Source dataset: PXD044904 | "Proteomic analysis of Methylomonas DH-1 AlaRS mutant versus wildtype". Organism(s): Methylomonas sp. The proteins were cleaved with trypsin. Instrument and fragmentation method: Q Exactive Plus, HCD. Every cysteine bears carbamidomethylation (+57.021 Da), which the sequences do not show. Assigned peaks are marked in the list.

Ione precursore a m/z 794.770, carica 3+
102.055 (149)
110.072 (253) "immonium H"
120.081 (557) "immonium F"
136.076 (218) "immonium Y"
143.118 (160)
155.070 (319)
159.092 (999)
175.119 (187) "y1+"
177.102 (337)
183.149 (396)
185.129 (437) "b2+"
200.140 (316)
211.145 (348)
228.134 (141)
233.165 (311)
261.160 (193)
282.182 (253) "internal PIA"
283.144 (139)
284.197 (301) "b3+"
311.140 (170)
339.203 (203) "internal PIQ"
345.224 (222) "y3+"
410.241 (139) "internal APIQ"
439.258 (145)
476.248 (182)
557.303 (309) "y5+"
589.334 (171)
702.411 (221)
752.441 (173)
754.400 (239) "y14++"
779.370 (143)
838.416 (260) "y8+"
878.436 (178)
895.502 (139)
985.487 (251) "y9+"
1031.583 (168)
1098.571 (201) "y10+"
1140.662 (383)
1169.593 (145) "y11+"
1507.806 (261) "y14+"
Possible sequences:
1. LAVFYPIAPIQALFGSHPDLGR (confidence 90%)
PTMs: none | Calculated mass: 2381.2896 Da | Matched intensity: 43% | Bonds covered: 10 of 21 | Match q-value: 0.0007 | Order taken from the database: L1-A2, F4-A8, P9-Q11, G15-H17, P18-D19, L20-G21
Further peaks fit a co-eluting peptide: LFWPDLILLGGGASK, charge 2, m/z 793.95; its peaks: 261.160 = b2+; 476.248 = y6+; 589.334 = y7+; 702.411 = y8+; 1140.662 = y12+